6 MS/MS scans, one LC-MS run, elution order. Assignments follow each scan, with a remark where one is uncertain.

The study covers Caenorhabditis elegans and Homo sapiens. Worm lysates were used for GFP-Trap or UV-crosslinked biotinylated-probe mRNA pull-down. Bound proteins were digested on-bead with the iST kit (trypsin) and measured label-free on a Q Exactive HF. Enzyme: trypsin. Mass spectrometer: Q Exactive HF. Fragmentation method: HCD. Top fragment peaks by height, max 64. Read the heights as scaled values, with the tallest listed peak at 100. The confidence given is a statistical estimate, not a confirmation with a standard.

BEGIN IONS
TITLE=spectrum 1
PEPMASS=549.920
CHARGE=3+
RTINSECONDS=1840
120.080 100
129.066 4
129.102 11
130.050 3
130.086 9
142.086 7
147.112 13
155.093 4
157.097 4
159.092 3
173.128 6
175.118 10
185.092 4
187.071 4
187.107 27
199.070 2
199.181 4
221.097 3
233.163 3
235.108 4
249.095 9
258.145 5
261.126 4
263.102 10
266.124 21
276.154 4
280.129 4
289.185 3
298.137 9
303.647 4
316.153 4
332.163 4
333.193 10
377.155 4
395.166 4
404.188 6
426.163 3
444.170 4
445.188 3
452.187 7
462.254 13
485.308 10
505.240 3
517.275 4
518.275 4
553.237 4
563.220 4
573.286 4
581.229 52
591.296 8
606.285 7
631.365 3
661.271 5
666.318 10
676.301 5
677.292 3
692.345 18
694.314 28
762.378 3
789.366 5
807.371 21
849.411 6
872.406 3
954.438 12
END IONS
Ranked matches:
  HQEGEIFDTEK(+58.01)EK, probability 75%
  anything else, probability 25%
Marked peaks: 120.08 -> F immonium, 129.10 -> y1-H2O, 130.09 -> y1-NH3, 147.11 -> y1, 187.07 -> internal EG, 235.11 -> internal FD-CO, 249.10 -> b2-NH3, 258.15 -> y2-H2O, 263.10 -> internal FD, 266.12 -> b2, 276.15 -> y2, 377.16 -> b3-H2O, 395.17 -> b3, 404.19 -> y6++, 444.17 -> internal QEGE, 445.19 -> internal EK(+58.01)E, 452.19 -> b4, 462.25 -> y3, 553.24 -> a5, 563.22 -> b5-H2O, 573.29 -> y4-H2O, 581.23 -> b5, 591.30 -> y4, 666.32 -> a6, 676.30 -> b6-H2O, 677.29 -> b6-NH3, 692.35 -> y5, 694.31 -> b6, 789.37 -> y6-H2O, 807.37 -> y6, 954.44 -> y7

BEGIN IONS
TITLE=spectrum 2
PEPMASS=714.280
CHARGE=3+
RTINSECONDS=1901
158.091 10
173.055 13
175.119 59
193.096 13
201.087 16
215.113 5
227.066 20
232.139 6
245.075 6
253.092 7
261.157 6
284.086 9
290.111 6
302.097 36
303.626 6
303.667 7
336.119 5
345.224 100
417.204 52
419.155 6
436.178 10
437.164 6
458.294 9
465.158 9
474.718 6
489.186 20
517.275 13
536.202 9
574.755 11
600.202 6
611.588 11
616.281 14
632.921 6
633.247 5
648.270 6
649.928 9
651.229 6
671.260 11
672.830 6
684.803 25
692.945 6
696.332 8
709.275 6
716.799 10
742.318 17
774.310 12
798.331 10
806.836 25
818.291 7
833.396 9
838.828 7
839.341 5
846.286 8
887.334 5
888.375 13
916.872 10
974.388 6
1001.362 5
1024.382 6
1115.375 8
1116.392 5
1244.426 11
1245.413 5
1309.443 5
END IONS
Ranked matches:
  (+43.01)-SNGYEDHM(+15.99)AEDC(+57.02)RGDIGR, probability 90%
Mods: carbamylation on the N-terminus, oxidation on M8 and carbamidomethylation on C12
Theoretical neutral mass: 2139.8334 Da
Marked peaks: 158.09 -> y1-NH3, 175.12 -> y1, 215.11 -> y2-NH3, 232.14 -> y2, 345.22 -> y3, 417.20 -> y7++, 465.16 -> internal GYED, 474.72 -> y8++, 489.19 -> internal DC(+57.02)RG, 517.28 -> y5, 574.76 -> y10++, 632.92 -> y16+++, 648.27 -> y11++, 684.80 -> y12-CH4SO++, 692.95 -> prec-CH4SO+++, 716.80 -> y12++, 742.32 -> y13-CH4SO++, 774.31 -> y13++, 806.84 -> y14-CH4SO++, 833.40 -> y7, 838.83 -> y14++, 846.29 -> b7

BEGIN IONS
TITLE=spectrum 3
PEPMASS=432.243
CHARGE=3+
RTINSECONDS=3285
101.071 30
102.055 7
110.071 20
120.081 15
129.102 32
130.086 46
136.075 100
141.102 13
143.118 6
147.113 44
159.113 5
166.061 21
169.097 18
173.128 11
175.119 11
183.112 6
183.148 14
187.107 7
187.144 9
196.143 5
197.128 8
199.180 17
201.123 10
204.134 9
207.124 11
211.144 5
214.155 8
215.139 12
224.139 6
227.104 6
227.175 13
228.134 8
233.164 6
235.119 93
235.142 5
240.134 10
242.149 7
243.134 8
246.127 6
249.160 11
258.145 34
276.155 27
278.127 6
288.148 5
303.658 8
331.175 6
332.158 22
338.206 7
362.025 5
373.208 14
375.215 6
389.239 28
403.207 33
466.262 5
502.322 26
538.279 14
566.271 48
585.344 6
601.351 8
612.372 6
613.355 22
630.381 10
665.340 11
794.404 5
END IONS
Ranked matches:
  PHPAYVQLLEK, probability 99%
Mods: none
Theoretical neutral mass: 1293.7081 Da
Marked peaks: 101.07 -> Q immonium, 102.06 -> E immonium, 110.07 -> H immonium, 129.10 -> y1-H2O, 130.09 -> y1-NH3, 136.08 -> Y immonium, 141.10 -> internal PA-CO, 147.11 -> y1, 169.10 -> internal PA, 199.18 -> internal LL-CO, 207.12 -> a2, 214.16 -> internal QL-CO, 215.14 -> internal LE-CO, 227.18 -> internal LL, 228.13 -> internal VQ, 235.12 -> b2, 242.15 -> internal QL, 243.13 -> internal LE, 258.15 -> y2-H2O, 276.16 -> y2, 332.16 -> internal PAY, 375.22 -> a4, 389.24 -> y3, 403.21 -> b4, 502.32 -> y4, 538.28 -> a5, 566.27 -> b5, 612.37 -> y5-H2O, 613.36 -> y5-NH3, 630.38 -> y5, 665.34 -> b6

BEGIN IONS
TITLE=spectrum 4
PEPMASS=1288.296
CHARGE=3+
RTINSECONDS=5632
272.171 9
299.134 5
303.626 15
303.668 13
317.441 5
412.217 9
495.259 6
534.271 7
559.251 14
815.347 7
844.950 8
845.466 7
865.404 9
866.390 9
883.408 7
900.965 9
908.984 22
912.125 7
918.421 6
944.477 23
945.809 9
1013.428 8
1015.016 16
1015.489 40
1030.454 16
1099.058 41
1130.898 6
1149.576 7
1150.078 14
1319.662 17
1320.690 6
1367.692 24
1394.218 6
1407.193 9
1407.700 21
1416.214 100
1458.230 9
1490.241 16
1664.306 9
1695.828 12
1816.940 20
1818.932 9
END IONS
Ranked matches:
  ENLDPSNLM(+15.99)PPPNQTPAPDQPFALSTVREESSIPR with an M+2 precursor, probability 90%
Mods: oxidation on M9
Theoretical neutral mass: 3859.8687 Da
Marked peaks: 272.17 -> y2, 299.13 -> internal PSN, 412.22 -> internal PSNL, 559.25 -> internal PSNLM(+15.99), 844.95 -> y15++, 865.40 -> b8-H2O, 866.39 -> b8-NH3, 883.41 -> b8, 908.98 -> y16++, 1013.43 -> b9-NH3, 1015.02 -> y18++, 1030.45 -> b9, 1099.06 -> y20++, 1149.58 -> y21++, 1150.08 -> y21++ iso1, 1367.69 -> y25++, 1407.19 -> y26-H2O++, 1407.70 -> y26-NH3++, 1416.21 -> y26++, 1816.94 -> y16

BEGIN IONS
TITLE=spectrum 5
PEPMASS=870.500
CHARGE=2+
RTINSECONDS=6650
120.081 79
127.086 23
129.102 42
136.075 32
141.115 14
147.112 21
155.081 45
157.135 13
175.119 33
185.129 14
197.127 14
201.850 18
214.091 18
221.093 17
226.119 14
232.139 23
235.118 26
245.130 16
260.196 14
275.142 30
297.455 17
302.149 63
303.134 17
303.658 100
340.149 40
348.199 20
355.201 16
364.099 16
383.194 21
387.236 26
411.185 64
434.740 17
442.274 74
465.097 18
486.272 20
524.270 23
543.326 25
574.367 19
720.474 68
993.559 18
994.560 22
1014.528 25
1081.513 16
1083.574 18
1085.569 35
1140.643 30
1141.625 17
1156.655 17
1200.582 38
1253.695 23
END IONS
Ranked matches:
  GPFIAIFASDPHIIIK with an M+1 precursor, probability 99%
Mods: none
Theoretical neutral mass: 1737.9818 Da
Marked peaks: 120.08 -> F immonium, 127.09 -> a2, 129.10 -> y1-H2O, 147.11 -> y1, 155.08 -> b2, 260.20 -> y2, 302.15 -> b3, 348.20 -> internal PHI, 486.27 -> b5, 574.37 -> internal PHIII, 720.47 -> y6, 1140.64 -> y10

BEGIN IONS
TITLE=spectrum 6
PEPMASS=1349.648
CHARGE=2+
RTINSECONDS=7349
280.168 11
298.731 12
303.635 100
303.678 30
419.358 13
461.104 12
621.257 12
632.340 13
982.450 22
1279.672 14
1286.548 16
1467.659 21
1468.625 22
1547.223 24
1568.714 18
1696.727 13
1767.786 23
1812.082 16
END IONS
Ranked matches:
  GYTN(+0.98)GPILLAQTPIC(+57.02)DC(+57.02)LGFGIC(+57.02)R with an M+1 precursor, probability 40%
  GYTNGPILLAQTPIC(+57.02)DC(+57.02)LGFGIC(+57.02)R with an M+2 precursor, probability 15%
  anything else, probability 45%
Either deamidation, or the instrument picked a heavier isotope.
Marked peaks for the first candidate: 982.45 -> y8, 1467.66 -> y12, 1568.71 -> y13, 1696.73 -> y14, 1767.79 -> y15